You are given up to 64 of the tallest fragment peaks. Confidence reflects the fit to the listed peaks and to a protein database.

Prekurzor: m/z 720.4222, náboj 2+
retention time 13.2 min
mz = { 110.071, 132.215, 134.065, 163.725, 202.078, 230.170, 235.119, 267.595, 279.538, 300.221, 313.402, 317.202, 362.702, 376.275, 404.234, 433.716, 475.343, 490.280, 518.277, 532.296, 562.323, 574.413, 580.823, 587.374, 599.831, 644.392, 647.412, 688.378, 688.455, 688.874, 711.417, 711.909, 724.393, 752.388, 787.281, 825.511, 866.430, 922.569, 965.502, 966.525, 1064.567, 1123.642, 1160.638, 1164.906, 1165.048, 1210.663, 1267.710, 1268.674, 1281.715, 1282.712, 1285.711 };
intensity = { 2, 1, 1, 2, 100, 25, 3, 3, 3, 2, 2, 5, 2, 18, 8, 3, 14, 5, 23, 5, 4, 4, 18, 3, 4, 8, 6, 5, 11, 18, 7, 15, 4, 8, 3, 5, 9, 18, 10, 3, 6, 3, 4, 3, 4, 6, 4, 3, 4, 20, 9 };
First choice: [+229.1629]-SSNPHNVVK[+229.1629]
Posterior probability: 0.99
Mods: a TMT 6/10/11-plex tag on the N-terminus and a TMT 6/10/11-plex tag on K9
Theoretical neutral mass: 1438.8298 Da
Mass error: +0.0 ppm
Bond coverage: 8 of 8
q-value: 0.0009
Cleavage: one end was not made by the enzyme
Annotated peaks: 230.170 (whole tag), 518.277 (b3), 922.569 (y6), 376.275 (y1), 711.909 (prec-NH3^2+), 475.343 (y2), 688.455 (y4), 965.502 (b7), 866.430 (b6), 404.234 (b2), 752.388 (b5), 711.417 (prec-H2O^2+), 1064.567 (b8), 490.280 (a3), 317.202 (b1), 825.511 (y5), 574.413 (y3), 562.323 (y8^2+), 724.393 (a5), 1123.642 (y8), 433.716 (b6^2+), 110.071 (immonium H)

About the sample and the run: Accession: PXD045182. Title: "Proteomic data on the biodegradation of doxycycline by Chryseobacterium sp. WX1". The material is from Chryseobacterium sp. P567. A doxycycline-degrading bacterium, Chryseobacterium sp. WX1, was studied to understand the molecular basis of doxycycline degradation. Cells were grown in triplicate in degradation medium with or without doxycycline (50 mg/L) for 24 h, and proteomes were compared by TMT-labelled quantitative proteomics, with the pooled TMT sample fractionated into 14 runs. Conditions of this sample: strain: WX1; material: cells; time: 24 h; medium: doxycycline degradation medium. The proteins were cleaved with trypsin. Spectra were acquired by HCD fragmentation; the instrument was Orbitrap Exploris 480.